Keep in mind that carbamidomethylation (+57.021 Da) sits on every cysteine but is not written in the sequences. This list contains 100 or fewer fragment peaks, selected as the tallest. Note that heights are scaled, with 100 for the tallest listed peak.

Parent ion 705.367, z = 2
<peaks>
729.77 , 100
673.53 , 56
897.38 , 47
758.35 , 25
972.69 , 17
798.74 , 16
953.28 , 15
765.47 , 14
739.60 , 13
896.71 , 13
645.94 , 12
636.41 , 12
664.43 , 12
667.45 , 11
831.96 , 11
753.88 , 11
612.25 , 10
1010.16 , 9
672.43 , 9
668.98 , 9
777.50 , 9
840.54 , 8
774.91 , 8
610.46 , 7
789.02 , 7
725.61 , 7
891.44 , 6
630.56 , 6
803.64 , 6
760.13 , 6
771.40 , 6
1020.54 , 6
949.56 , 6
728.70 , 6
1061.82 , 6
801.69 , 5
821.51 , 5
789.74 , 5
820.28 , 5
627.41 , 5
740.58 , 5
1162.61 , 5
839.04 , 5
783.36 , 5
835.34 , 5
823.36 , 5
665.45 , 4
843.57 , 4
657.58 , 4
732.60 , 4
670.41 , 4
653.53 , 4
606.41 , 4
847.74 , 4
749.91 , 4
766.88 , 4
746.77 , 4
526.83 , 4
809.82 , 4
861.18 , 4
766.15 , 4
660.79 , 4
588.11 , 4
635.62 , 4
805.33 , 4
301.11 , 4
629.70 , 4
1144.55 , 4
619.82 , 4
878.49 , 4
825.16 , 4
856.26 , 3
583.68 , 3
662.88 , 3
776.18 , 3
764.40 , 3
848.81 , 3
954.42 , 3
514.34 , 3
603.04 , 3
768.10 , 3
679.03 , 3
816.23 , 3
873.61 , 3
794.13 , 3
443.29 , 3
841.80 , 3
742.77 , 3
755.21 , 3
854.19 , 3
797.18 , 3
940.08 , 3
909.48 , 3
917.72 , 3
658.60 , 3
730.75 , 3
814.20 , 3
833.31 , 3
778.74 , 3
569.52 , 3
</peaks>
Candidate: DNAAAALTYGITKT
Probability correct: 0.90
PTMs: none; Molecular formula: C61H100N16O22; Calculated monoisotopic mass: 1408.7198 Da; Bonds covered: 6 of 13; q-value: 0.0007; Protein: Heat shock protein homolog pss1 (pss1, O59838); Species: Schizosaccharomyces pombe; Observed mass: 1408.719 Da; Residues the ladder does not order: D1-A3, T8-Y9, G10-K13
Fragment matches:
- b(3), 301.11
- b(5), 443.29
- b(6), 514.34
- b(7), 627.41
- b(13)++, 645.94
- y(6)-H2O, 664.43
- y(7)-H2O, 765.47
- y(7), 783.36
- y(8)-H2O, 878.49
- b(9), 891.44
- y(8), 896.71
- y(9)-H2O, 949.56
- y(10)-H2O, 1020.54
- b(12)-H2O, 1144.55

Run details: Species: Schizosaccharomyces pombe OY26. Sample conditions: strain: oy26; material: whole cell lysate; extract: in-gel digest with AspN. Digested with Asp-N. Instrument: LTQ Orbitrap Elite (fragmentation by CID). Fragment masses are of low resolution, good to about 0.5 m/z.